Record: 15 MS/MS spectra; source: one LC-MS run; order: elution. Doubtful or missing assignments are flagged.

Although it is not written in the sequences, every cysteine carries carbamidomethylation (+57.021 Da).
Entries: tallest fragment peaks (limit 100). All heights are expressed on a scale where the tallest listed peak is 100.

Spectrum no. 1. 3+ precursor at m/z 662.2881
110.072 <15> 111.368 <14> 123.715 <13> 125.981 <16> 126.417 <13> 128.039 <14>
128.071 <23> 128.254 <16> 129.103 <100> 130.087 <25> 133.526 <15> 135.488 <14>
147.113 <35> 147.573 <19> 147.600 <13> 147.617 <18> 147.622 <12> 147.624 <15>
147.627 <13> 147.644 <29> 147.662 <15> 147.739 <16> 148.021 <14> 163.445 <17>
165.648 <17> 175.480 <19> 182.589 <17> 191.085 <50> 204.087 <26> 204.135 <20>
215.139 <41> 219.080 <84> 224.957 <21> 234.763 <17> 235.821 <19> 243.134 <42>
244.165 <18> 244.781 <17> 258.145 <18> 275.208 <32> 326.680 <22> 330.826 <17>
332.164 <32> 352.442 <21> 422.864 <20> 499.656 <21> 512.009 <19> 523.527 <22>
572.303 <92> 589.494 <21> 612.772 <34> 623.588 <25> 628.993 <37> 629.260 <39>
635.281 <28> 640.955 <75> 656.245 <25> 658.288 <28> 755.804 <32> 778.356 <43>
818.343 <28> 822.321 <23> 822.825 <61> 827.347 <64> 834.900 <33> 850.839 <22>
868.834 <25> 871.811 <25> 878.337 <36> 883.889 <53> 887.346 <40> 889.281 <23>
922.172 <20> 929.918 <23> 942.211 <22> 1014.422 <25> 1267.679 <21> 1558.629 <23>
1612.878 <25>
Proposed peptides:
  M[Oxidation]ALSSSHSSEGRS[Phospho]PPSSGK (long shot)
  M[Oxidation]ALSSSHS[Phospho]SEGRSPPSSGK (long shot)
  M[Oxidation]ALSSS[Phospho]HSSEGRSPPSSGK (long shot)
  M[Oxidation]ALSS[Phospho]SHSSEGRSPPSSGK (long shot)
Labelled peaks (best match): {"y1-18": 129.103, "y6": 572.303, "b2": 219.080, "parent-64^3": 640.955, "y16^2": 827.347, "y17^2": 883.889, "a2": 191.085, "y16-98^2": 778.356, "y1": 147.113, "y17-98^2": 834.900, "b14^2": 755.804, "b3": 332.164, "b13-98^2": 658.288, "y16-18^2": 818.343, "y1-17": 130.087, "y2": 204.135, "H immonium": 110.072}

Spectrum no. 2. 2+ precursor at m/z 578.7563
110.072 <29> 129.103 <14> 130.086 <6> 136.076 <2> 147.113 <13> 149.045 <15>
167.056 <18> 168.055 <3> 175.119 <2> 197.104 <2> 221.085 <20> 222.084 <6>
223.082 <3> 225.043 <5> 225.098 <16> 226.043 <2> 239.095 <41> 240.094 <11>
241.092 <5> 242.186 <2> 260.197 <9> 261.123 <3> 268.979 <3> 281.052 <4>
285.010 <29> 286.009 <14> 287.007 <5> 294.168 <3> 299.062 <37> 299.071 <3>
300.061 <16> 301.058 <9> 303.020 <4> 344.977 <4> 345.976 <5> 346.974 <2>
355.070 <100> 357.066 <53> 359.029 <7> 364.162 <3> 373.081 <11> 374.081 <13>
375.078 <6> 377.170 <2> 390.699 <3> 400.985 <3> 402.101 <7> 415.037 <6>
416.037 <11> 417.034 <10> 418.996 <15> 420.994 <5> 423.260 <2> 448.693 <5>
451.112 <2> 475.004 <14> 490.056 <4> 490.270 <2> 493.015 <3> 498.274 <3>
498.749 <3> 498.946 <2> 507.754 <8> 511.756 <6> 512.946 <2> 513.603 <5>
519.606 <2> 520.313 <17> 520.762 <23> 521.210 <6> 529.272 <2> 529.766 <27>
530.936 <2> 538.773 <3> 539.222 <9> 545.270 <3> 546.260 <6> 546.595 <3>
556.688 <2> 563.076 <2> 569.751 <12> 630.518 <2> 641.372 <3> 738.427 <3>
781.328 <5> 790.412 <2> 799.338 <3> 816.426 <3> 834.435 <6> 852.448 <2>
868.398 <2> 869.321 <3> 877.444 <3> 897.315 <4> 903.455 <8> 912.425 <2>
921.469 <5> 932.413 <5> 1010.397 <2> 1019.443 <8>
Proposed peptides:
  HSGSTS[Phospho]PYLK (toss-up)
  HSGS[Phospho]TSPYLK (long shot)
  HSGST[Phospho]SPYLK (long shot)
Labelled peaks (best match): {"H immonium": 110.072, "parent-98^2": 529.766, "y4": 520.313, "b2": 225.098, "y1-18": 129.103, "y1": 147.113, "parent-18^2": 569.751, "b6-98": 539.222, "y2": 260.197, "y9": 1019.443, "y1-17": 130.086, "y8-98": 834.435, "y9-98": 921.469, "y8": 932.413, "b8": 897.315, "b8-98": 799.338, "a8": 869.321, "a2": 197.104, "Y immonium": 136.076, "b9": 1010.397, "b9-98": 912.425, "y2-18": 242.186, "y3": 423.260}

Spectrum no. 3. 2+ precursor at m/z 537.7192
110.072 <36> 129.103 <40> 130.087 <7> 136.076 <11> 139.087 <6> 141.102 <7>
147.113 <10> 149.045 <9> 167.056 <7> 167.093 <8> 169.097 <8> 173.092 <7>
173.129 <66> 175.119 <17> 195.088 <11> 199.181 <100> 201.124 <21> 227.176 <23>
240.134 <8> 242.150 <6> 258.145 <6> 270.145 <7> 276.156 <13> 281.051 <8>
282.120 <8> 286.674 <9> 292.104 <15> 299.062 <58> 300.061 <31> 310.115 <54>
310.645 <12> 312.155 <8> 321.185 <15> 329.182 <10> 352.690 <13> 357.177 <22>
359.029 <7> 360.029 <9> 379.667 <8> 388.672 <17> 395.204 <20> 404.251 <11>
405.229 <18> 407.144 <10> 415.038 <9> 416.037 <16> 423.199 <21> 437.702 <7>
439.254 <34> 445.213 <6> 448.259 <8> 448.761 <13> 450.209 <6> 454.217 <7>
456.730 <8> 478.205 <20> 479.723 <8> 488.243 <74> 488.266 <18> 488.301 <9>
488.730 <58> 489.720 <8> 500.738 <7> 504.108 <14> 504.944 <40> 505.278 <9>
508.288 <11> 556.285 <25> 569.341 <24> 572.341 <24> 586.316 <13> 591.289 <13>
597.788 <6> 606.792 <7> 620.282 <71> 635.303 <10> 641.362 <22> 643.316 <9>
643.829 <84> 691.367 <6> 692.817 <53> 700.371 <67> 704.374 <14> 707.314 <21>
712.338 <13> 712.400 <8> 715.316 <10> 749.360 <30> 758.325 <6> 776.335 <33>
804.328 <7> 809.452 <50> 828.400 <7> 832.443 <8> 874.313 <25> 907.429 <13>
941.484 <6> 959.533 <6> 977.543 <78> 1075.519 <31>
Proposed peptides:
  SIS[Phospho]SPSM[Oxidation]NR (very likely)
Elemental formula: C38H68N13O19PS
Explained intensity: 20%
Labelled peaks: {"y5": 620.282, "a2": 173.129, "parent-98^2": 488.730, "y7-98": 776.335, "y7": 874.313, "y5-64": 556.285, "b4-98": 357.177, "b2": 201.124, "y6": 707.314, "y1": 175.119, "y7-98^2": 388.672, "y5^2": 310.645, "y6-64": 643.316, "b3-98": 270.145, "y8-98^2": 445.213}

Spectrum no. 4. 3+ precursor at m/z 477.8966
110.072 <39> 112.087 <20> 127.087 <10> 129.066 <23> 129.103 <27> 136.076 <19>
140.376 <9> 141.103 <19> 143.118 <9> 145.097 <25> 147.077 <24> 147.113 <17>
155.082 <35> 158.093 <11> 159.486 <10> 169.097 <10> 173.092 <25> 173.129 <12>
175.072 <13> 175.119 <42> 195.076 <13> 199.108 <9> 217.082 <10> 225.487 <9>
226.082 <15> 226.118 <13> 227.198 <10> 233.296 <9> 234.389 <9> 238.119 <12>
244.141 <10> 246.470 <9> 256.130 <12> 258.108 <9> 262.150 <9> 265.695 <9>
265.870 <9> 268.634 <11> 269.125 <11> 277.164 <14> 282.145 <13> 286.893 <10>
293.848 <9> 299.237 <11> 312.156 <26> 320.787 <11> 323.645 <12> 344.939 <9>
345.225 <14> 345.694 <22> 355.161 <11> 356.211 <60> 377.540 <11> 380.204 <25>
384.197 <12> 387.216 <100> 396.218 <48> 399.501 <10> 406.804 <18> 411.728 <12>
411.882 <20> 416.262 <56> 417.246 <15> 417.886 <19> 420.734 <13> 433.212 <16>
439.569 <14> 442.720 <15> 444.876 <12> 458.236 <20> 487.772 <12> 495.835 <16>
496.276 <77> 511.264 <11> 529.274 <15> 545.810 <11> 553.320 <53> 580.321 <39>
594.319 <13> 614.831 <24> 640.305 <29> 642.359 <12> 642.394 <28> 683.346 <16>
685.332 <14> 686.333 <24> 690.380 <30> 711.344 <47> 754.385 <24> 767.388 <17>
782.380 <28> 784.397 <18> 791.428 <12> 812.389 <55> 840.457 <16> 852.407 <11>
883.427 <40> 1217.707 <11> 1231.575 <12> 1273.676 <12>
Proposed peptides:
  SSS[Phospho]VSLTHHAGLR (near certain)
Elemental formula: C56H95N20O22P
Explained intensity: 32%
Labelled peaks: {"y7-18^2": 387.216, "y9^2": 496.276, "y4": 416.262, "y5": 553.320, "y7^2": 396.218, "y1": 175.119, "y11-98^2": 580.321, "H immonium": 110.072, "y6": 690.380, "a2": 147.077, "y6^2": 345.694, "R-17 immonium": 112.087, "y5^2": 277.164, "y3": 345.225, "b2": 175.072, "y7": 791.428, "y1-17": 158.093, "y10^2": 545.810}

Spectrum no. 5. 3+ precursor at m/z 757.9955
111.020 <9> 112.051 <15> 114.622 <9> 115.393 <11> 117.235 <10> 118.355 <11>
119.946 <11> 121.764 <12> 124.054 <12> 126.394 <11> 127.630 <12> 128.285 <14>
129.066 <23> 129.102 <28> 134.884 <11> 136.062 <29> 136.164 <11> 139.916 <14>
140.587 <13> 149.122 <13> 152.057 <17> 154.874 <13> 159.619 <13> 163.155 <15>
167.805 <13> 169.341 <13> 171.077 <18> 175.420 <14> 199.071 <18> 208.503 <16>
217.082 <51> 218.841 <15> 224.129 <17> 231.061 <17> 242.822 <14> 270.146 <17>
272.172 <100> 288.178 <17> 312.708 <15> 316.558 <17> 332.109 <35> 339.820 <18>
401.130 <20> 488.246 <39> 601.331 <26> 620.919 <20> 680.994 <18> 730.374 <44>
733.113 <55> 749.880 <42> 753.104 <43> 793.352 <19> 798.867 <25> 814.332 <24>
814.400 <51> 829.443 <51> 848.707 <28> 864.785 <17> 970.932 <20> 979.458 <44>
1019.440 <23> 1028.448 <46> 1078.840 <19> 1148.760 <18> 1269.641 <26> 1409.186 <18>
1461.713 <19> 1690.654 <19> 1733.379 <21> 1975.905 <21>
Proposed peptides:
  TDDSQETQDS[Phospho]QKVELSEPR (very likely)
  TDDSQET[Phospho]QDSQKVELSEPR (long shot)
Elemental formula: C87H143N26O43P
Explained intensity: 43%
Labelled peaks (best match): {"y2": 272.172, "y7": 829.443, "b2": 217.082, "y14-98^2": 814.400, "y17^2": 1028.448, "y6": 730.374, "y17-98^2": 979.458, "y13-98^2": 749.880, "y4": 488.246, "b3": 332.109, "y11-98": 1269.641, "y5": 601.331, "y13^2": 798.867, "y17-18^2": 1019.440, "y16^2": 970.932, "b4-18": 401.130, "b2-18": 199.071, "internal DD": 231.061}

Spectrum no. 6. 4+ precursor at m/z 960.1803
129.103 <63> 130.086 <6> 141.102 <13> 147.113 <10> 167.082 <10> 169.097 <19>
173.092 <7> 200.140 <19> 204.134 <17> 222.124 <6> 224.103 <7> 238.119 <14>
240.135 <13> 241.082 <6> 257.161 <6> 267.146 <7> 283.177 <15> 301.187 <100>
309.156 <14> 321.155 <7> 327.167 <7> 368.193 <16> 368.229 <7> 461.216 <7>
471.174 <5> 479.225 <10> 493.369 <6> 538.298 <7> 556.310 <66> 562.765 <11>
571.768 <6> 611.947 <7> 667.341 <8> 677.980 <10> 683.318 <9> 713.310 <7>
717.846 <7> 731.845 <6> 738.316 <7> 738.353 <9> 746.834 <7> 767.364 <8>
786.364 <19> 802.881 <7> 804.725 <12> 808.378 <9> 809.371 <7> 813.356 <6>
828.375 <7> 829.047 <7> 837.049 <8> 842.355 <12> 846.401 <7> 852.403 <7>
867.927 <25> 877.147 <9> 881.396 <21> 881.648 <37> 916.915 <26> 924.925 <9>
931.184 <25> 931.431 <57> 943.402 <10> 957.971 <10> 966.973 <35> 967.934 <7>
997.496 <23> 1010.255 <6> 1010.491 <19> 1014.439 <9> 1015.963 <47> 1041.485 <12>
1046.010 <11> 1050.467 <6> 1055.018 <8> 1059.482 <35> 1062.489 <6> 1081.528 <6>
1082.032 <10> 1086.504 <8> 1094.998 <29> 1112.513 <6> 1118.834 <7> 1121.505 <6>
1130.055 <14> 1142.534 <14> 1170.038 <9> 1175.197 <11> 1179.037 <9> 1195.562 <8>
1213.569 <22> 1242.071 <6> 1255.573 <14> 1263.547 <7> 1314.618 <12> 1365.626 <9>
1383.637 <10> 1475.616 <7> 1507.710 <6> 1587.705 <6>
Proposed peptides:
  AKPAAQSEEETATS[Phospho]PAASPTPQSAERS[Phospho]PSQEPSAPGK (likely)
  AKPAAQSEEETATS[Phospho]PAASPTPQS[Phospho]AERSPSQEPSAPGK (long shot)
Labelled peaks (best match): {"y3": 301.187, "y6": 556.310, "y1-18": 129.103, "y19^2": 1015.963, "y19-98^2": 966.973, "y20^2": 1059.482, "y21^2": 1094.998, "y17^2": 916.915, "y17-98^2": 867.927, "y10": 997.496, "b12": 1213.569, "b2": 200.140, "y20-98^2": 1010.491, "y23^3": 786.364, "internal PA": 169.097, "y2": 204.134, "internal PAAQ": 368.193, "y3-18": 283.177, "y23-98^2": 1130.055, "b11": 1142.534, "internal TPQ-18": 309.156, "internal PA-28": 141.102, "internal PAA": 240.135, "b10": 1041.485, "b13": 1314.618, "b11-18^2": 562.765, "y21-98^2": 1046.010, "y22-98^2+i": 1082.032, "b14-98": 1383.637, "y1": 147.113, "y23-18^2": 1170.038, "y23^2": 1179.037, "b12-18": 1195.562, "y7-18": 667.341, "internal TA": 173.092, "internal TPQ": 327.167, "y6-18": 538.298, "b4": 368.229, "y20-18^2": 1050.467, "y1-17": 130.086, "y22-98^2": 1081.528, "b11^2": 571.768, "y22-18^2": 1121.505}

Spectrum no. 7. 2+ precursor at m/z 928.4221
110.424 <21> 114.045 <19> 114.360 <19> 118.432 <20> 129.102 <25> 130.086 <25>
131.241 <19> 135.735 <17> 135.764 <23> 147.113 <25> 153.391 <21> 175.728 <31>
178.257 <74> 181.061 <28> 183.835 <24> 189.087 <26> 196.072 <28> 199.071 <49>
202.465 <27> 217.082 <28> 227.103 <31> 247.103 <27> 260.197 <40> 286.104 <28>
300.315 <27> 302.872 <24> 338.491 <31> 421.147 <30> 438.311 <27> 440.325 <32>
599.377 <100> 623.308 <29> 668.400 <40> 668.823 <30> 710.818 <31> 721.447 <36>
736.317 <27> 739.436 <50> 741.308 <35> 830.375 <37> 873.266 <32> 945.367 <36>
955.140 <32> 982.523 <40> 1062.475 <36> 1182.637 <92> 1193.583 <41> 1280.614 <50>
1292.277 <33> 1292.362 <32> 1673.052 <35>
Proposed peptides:
  GSSESQSLENAS[Phospho]PEILK (near certain)
Elemental formula: C73H123N20O34P
Explained intensity: 31%
Labelled peaks: {"y5": 599.377, "y11-98": 1182.637, "y11": 1280.614, "y7-98": 739.436, "y10": 1193.583, "y9-98": 982.523, "y2": 260.197, "y6-98": 668.400, "y1-18": 129.102, "y1-17": 130.086, "y1": 147.113}

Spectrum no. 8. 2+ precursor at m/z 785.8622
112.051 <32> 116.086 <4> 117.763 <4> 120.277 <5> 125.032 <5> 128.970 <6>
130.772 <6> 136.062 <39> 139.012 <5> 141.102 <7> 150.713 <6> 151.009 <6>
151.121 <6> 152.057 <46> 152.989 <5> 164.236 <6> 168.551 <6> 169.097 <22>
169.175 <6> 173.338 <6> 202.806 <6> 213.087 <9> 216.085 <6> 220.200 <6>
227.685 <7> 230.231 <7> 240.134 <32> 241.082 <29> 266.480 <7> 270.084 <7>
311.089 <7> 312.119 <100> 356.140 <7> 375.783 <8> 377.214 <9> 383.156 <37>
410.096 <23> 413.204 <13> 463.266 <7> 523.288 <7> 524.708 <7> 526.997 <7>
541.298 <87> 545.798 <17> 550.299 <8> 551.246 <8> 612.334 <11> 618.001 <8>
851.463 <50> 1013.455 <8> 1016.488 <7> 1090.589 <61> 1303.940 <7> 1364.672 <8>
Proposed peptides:
  [Acetyl]-S[Phospho]EAAPAAPAAAPPAEK (very likely)
Elemental formula: C65H104N17O26P
Explained intensity: 57%
Labelled peaks: {"b3-98": 312.119, "y5": 541.298, "y12": 1090.589, "y9": 851.463, "b4-98": 383.156, "internal AAP": 240.134, "b2-98": 241.082, "b3": 410.096, "internal AP": 169.097, "y12^2": 545.798, "y6": 612.334, "b6-98": 551.246, "y5-18": 523.288, "internal AP-28": 141.102}

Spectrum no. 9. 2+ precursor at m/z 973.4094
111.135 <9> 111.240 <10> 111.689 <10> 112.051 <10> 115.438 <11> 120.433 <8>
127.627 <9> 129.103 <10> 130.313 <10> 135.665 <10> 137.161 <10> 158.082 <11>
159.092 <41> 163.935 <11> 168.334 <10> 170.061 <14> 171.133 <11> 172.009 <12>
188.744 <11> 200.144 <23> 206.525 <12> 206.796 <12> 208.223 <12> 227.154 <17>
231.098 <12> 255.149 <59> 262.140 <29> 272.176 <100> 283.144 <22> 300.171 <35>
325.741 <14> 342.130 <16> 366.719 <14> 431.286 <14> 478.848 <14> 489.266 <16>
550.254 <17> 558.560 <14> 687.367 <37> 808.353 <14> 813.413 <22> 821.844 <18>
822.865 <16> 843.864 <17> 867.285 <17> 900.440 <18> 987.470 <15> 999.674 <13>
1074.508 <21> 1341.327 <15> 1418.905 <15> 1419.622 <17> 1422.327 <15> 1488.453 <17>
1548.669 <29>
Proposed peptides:
  WLEETDSSSGS[Phospho]PTNLDK (very likely)
Elemental formula: C78H121N20O36P
Explained intensity: 39%
Labelled peaks: {"a2": 272.176, "W immonium": 159.092, "y6": 687.367, "b2": 300.171, "y2": 262.140, "y15-98": 1548.669, "y8-98": 813.413, "y11-98": 1074.508, "y9-98": 900.440, "y14-98": 1419.622, "y4": 489.266, "y10-98": 987.470, "y1-18": 129.103}

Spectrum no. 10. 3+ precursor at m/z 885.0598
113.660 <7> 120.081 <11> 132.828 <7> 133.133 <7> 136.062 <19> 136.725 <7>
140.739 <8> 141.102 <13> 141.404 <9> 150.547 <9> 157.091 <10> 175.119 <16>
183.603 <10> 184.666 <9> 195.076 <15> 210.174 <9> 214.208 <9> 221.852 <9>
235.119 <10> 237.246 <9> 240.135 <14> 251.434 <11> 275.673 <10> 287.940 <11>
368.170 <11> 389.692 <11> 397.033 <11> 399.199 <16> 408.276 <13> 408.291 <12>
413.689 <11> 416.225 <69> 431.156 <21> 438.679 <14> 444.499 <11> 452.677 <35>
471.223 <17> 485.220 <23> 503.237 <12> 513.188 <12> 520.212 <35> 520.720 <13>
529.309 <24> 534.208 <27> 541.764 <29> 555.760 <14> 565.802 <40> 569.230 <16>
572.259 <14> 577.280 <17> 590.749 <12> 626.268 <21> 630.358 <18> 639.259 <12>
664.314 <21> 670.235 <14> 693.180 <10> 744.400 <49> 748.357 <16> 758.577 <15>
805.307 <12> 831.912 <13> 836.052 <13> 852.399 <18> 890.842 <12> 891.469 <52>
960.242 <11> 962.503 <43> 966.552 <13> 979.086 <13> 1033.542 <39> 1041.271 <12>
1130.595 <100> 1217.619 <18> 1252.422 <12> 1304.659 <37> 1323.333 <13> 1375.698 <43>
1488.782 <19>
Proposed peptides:
  AS[Phospho]PQHS[Phospho]PHYLASSPAAFNTLPSGR (near certain)
Elemental formula: C110H167N33O40P2
Explained intensity: 52%
Labelled peaks: {"y11": 1130.595, "y4": 416.225, "y8": 891.469, "y7": 744.400, "y9": 962.503, "y14": 1375.698, "y11^2": 565.802, "y10": 1033.542, "y13": 1304.659, "b8-98^2": 452.677, "b9-98^2": 534.208, "y5": 529.309, "b11-98^2": 626.268, "y15": 1488.782, "parent-98^3": 852.399, "y6": 630.358, "y12": 1217.619, "y4-17": 399.199, "y1": 175.119, "internal PAA": 240.135, "b6-98": 670.235, "b10-98^2": 590.749, "b5-98": 503.237, "F immonium": 120.081, "internal PH": 235.119}

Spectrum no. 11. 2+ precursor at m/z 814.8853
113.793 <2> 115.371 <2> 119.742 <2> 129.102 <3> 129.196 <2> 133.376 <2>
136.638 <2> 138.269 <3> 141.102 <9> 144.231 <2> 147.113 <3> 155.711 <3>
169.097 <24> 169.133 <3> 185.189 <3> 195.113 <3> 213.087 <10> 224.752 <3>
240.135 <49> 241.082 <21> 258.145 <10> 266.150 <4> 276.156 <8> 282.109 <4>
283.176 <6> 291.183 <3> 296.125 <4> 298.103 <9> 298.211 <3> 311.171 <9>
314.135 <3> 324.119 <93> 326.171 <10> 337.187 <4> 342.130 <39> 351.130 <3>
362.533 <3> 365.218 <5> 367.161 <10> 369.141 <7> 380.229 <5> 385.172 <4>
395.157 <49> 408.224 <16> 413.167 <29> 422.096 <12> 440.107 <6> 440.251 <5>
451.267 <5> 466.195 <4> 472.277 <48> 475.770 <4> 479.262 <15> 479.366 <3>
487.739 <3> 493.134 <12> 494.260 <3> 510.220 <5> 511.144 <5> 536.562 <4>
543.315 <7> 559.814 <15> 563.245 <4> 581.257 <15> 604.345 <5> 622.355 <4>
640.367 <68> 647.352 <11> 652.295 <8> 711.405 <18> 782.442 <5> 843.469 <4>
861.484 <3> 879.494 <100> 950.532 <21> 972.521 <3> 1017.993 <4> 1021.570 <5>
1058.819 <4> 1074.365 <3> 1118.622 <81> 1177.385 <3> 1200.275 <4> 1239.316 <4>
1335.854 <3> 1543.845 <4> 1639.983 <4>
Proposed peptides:
  [Acetyl]-S[Phospho]ETAPAAPAAPAPVEK (likely)
  [Acetyl]-SET[Phospho]APAAPAAPAPVEK (long shot)
Labelled peaks (best match): {"y9": 879.494, "y12": 1118.622, "y6": 640.367, "internal APA": 240.135, "y4": 472.277, "b3-98": 342.130, "b4-98": 413.167, "internal AP": 169.097, "b2-98": 241.082, "y10": 950.532, "y7": 711.405, "internal PAAPA": 408.224, "b6-98": 581.257, "y12^2": 559.814, "internal PAAPAA": 479.262, "b4-18": 493.134, "b3-18": 422.096, "y2-18": 258.145, "internal PVE": 326.171, "internal APAA": 311.171, "internal AP-28": 141.102, "b7-98": 652.295, "y2": 276.156, "y5": 543.315, "b3": 440.107, "b5-98": 510.220, "b4": 511.144, "y9^2": 440.251, "internal PAPV": 365.218, "y11": 1021.570, "y8": 782.442, "internal PAAP": 337.187, "internal PAP": 266.150, "y6-18": 622.355, "y10^2": 475.770, "internal PAPVE": 494.260, "y9-18": 861.484, "y1-18": 129.102, "y1": 147.113}

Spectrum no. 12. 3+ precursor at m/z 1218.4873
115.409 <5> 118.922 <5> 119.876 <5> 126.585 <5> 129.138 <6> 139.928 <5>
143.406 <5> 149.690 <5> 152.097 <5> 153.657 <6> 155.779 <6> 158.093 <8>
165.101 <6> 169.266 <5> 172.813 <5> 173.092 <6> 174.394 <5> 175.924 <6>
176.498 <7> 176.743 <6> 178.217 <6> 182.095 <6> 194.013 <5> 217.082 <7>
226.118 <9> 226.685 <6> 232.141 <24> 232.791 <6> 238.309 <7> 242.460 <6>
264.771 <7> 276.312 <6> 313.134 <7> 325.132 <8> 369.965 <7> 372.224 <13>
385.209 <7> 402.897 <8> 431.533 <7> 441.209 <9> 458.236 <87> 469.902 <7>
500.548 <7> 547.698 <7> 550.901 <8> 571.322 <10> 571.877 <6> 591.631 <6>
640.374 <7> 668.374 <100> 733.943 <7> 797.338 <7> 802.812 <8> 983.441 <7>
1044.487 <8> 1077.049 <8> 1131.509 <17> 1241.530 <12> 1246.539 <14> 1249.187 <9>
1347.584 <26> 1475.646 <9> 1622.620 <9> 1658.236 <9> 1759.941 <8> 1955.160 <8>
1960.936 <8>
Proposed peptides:
  EAALEDRES[Phospho]EEVS[Phospho]DSELEQTDSCTDPLPEGR (likely)
  EAALEDRES[Phospho]EEVSDS[Phospho]ELEQTDSCTDPLPEGR (long shot)
  EAALEDRESEEVS[Phospho]DS[Phospho]ELEQTDSCTDPLPEGR (long shot)
Labelled peaks (best match): {"y6": 668.374, "y4": 458.236, "y12": 1347.584, "y2": 232.141, "y10": 1131.509, "y11": 1246.539, "b11-98": 1241.530, "y5": 571.322, "y13": 1475.646, "y4-17": 441.209, "b14-98": 1622.620, "y1-17": 158.093, "y9": 1044.487, "internal SE": 217.082, "b4": 385.209, "b9-98": 983.441, "a2": 173.092}

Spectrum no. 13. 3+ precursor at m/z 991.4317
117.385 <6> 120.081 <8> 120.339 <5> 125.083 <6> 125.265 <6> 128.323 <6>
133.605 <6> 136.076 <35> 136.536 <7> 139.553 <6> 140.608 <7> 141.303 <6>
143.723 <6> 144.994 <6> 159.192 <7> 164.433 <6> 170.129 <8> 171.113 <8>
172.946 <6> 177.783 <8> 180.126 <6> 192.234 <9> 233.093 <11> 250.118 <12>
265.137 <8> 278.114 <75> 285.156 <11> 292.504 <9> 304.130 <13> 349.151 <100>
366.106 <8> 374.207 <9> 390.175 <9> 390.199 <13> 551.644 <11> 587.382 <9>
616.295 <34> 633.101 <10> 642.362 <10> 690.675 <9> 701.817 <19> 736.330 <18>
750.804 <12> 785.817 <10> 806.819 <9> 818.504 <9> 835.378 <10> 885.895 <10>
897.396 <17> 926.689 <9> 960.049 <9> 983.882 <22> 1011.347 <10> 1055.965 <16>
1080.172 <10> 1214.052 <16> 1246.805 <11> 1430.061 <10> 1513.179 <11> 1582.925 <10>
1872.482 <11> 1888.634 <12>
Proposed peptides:
  YNAVLGFGALTPTS[Phospho]PPSSHPDS[Phospho]PENEK (toss-up)
  YNAVLGFGALT[Phospho]PTSPPSSHPDS[Phospho]PENEK (long shot)
  YNAVLGFGALTPT[Phospho]SPPSSHPDS[Phospho]PENEK (long shot)
Labelled peaks (best match): {"b3": 349.151, "b2": 278.114, "Y immonium": 136.076, "y5": 616.295, "y17^2": 983.882, "y13-98^2": 701.817, "y8-98": 897.396, "y23-98^2": 1214.052, "y3": 390.199, "a2": 250.118, "y13^2": 750.804, "internal NAV": 285.156, "internal PTS[Phospho]": 366.106, "internal AV": 171.113, "F immonium": 120.081}

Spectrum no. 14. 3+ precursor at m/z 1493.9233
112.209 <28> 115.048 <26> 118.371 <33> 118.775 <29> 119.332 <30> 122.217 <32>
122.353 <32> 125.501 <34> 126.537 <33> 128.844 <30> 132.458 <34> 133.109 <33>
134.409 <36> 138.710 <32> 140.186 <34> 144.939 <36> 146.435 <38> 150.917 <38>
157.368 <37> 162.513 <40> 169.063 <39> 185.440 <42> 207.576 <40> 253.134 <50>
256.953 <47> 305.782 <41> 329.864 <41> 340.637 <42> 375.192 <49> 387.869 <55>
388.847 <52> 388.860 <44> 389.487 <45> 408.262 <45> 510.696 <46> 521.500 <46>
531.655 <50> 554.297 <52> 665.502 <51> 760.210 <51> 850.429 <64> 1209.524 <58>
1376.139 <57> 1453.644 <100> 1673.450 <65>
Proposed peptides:
  TQTY[Phospho]PTDWSDDESNNPFSSTDANGDSNPFDEDTTSGTEVR (toss-up)
Labelled peaks: {"y13": 1453.644, "y8": 850.429, "y11": 1209.524, "y7^2": 375.192}

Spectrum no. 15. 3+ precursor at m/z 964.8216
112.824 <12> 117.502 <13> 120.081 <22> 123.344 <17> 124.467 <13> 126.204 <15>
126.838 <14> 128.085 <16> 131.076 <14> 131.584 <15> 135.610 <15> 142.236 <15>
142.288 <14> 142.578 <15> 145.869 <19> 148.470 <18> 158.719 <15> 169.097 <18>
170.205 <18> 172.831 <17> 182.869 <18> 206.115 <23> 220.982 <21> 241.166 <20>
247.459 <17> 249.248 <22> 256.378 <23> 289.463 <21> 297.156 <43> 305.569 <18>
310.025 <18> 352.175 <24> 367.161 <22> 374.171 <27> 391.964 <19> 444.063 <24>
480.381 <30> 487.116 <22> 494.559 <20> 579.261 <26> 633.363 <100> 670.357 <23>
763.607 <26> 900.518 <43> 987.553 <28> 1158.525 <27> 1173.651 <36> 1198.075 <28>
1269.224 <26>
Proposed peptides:
  VSAS[Phospho]PPPVTASTPAQFTSVSPAVPEFLK (long shot)
  VS[Phospho]ASPPPVTASTPAQFTSVSPAVPEFLK (long shot)
  VSASPPPVTAST[Phospho]PAQFTSVSPAVPEFLK (long shot)
  VSASPPPVTAS[Phospho]TPAQFTSVSPAVPEFLK (long shot)
Labelled peaks (best match): {"y5": 633.363, "y8": 900.518, "internal PAQ": 297.156, "y11": 1173.651, "y9": 987.553, "internal PEF": 374.171, "F immonium": 120.081, "b2-18": 169.097}

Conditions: The sample was taken from Mus musculus. The sample: material: cerebellar neural progenitor cells (primary culture); extract: phosphopeptides. Digested with trypsin. Analysis was carried out on LTQ Orbitrap Elite.